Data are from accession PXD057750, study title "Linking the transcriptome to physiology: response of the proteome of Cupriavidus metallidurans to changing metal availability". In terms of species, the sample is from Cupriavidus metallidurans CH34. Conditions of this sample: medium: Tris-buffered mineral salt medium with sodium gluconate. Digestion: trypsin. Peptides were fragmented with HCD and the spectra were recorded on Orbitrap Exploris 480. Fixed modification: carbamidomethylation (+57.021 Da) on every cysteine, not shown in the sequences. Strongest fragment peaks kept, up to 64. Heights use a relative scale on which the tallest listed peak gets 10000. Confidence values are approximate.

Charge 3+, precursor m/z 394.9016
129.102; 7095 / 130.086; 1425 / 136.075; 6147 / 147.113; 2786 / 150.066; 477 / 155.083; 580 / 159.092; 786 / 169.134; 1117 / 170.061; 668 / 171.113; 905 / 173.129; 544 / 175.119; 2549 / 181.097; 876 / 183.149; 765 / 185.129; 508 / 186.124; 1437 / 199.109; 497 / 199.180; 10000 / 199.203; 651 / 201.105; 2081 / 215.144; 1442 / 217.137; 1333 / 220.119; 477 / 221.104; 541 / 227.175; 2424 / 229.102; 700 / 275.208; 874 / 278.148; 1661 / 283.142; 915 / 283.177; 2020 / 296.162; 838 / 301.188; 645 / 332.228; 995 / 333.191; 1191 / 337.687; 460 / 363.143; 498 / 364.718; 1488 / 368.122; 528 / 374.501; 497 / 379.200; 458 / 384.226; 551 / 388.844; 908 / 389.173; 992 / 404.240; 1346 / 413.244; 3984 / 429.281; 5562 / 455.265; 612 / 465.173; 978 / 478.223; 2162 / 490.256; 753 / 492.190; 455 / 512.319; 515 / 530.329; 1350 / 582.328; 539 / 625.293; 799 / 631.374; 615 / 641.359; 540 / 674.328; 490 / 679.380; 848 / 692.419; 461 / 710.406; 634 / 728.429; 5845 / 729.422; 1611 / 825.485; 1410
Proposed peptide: LIMPPTTPGKK, probability 0.99
Formula: C54H95N13O14S | Intensity explained: 65% | Bonds covered: 9 of 10 | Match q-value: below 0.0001 | Neutral mass: 1181.683 Da
What each peak is: a2 at 199.180, y1-H2O at 129.102, y7 at 728.429, y4 at 429.281, y8^2 at 413.244, y1 at 147.113, b2 at 227.175, internal-MP-CO at 201.105, internal-PGK at 283.177, internal-PPT-H2O at 278.148, y7^2 at 364.718, y4^2 at 215.144, internal-GK at 186.124, y1-NH3 at 130.086, y8 at 825.485, y5 at 530.329, y8-H2O^2 at 404.240, y3 at 332.228, internal-PT-CO at 171.113, internal-PT-H2O at 181.097, y2 at 275.208, internal-PPT at 296.162, internal-MP at 229.102, y6 at 631.374, b4 at 455.265, internal-PG at 155.083, internal-TPGK at 384.226, internal-PTTPGK at 582.328, y5-H2O at 512.319, internal-PT at 199.109